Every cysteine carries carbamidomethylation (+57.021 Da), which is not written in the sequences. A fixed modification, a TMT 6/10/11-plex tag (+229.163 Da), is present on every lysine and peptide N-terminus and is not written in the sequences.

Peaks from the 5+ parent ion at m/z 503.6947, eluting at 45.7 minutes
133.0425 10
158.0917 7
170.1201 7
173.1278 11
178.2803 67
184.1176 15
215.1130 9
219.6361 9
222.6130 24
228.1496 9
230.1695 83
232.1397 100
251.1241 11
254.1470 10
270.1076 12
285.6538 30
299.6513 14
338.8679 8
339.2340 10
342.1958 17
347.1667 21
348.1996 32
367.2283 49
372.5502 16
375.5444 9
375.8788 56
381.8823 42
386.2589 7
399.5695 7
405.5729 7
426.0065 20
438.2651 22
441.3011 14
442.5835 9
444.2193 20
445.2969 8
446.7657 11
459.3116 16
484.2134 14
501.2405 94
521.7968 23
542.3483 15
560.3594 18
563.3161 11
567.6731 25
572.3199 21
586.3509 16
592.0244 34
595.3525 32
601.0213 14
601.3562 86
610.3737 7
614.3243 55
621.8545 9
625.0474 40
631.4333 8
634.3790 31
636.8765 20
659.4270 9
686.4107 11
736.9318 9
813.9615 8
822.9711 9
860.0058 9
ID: HACSKTVTKTVIGPDGR
Probability: 99%
Mods: only the fixed ones
Elemental formula: C100[13C]12H191N28[15N]3O31S
Calculated mass: 2513.4357 Da
Mass error: +0.6 ppm
Intensity explained: 68%
Cleavages seen: 14 of 16
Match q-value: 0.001
Order not shown by the fragments: S4-K5, G16-R17
What each peak is: 133.0425 -> imm C(cam) | 158.0917 -> y(1)-NH3 | 184.1176 -> b(1) 2+ | 215.1130 -> y(2)-NH3 | 219.6361 -> b(2) 2+ | 222.6130 -> y(4) 2+ | 230.1695 -> tag ion | 232.1397 -> y(2) | 251.1241 -> y(5) 2+ | 270.1076 -> int(GPD) | 299.6513 -> b(3) 2+ | 339.2340 -> a(1) | 347.1667 -> y(3) | 348.1996 -> b(5) 3+ | 367.2283 -> b(1) | 381.8823 -> b(6) 3+ | 438.2651 -> b(2) | 441.3011 -> int(KT-H2O) | 444.2193 -> y(4) | 445.2969 -> int(SK) | 459.3116 -> int(KT) | 484.2134 -> y(5)-NH3 | 501.2405 -> y(5) | 521.7968 -> b(5) 2+ | 542.3483 -> int(TKT-H2O) | 560.3594 -> int(TKT) | 563.3161 -> b(6)-H2O 2+ | 567.6731 -> b(9) 3+ | 572.3199 -> b(6) 2+ | 586.3509 -> y(9) 2+ | 601.3562 -> b(10) 3+ | 614.3243 -> y(6) | 621.8545 -> b(7) 2+ | 634.3790 -> b(11) 3+ | 636.8765 -> y(10) 2+ | 659.4270 -> int(KTVT) | 686.4107 -> y(11) 2+ | 736.9318 -> y(12) 2+

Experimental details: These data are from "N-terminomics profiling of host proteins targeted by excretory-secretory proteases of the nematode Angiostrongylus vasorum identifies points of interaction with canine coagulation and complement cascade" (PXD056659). Organisms in this study: Canis lupus familiaris and Angiostrongylus vasorum. Experimental condition: material: plasma (citrate); health: healthy; tmt channels: Angiostrongylus vasorum ESP-treated and PBS control, 5 dogs each; extract: post-polymer N-terminal peptides (TAILS). The proteins underwent trypsin digestion. Tandem mass spectra were obtained on Orbitrap Fusion Lumos by means of HCD fragmentation.